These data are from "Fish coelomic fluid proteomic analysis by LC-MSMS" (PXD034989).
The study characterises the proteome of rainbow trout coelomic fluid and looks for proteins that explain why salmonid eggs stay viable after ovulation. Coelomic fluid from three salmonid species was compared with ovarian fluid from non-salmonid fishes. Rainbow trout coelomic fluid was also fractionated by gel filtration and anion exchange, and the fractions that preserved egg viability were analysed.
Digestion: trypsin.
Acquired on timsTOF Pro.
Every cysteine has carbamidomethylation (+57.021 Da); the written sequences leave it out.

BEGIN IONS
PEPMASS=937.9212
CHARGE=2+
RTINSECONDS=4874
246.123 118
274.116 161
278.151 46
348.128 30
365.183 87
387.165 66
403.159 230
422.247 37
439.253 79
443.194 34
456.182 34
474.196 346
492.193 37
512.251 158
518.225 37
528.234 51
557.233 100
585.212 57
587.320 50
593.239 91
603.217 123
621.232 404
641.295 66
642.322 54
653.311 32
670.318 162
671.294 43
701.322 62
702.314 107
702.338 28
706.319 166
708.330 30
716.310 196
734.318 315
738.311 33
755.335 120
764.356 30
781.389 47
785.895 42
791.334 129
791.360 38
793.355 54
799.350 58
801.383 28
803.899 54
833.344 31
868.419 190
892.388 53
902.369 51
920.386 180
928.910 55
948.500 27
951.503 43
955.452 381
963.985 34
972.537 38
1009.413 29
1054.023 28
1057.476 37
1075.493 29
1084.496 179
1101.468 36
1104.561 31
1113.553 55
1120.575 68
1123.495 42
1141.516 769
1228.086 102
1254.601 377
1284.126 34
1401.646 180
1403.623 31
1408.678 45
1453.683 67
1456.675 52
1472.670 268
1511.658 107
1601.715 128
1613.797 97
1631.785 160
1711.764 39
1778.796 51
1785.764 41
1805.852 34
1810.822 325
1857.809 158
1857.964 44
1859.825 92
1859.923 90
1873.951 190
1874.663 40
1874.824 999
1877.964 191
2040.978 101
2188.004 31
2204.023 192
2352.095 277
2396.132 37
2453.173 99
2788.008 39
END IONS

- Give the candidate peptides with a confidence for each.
  SWEAM[Oxidation]LGESLNEFSMK, 99%

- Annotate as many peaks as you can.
  - 278.151: y2
- 365.183: y3
- 512.251: y4
- 641.295: y5
- 755.335: y6
- 868.419: y7
- 955.452: y8
- 1084.496: y9
- 1141.516: y10
- 1254.601: y11
- 1401.646: y12
- 701.322: y12 2+
- 1472.670: y13
- 1601.715: y14
- 274.116: b2
- 403.159: b3
- 474.196: b4
- 621.232: b5
- 734.318: b6
- 791.334: b7
- 920.386: b8
- 738.311: y6-NH3
- 1123.495: y10-H2O
- 1408.678: y13-CH4SO
- 456.182: b4-H2O
- 557.233: b5-CH4SO
- 603.217: b5-H2O
- 670.318: b6-CH4SO
- 716.310: b6-H2O
- 902.369: b8-H2O
- 246.123: a2
- 593.239: a5
- 706.319: a6
- 892.388: a8
- 928.910: prec-H2O 2+
- 1874.824: prec
- 387.165: internal WEA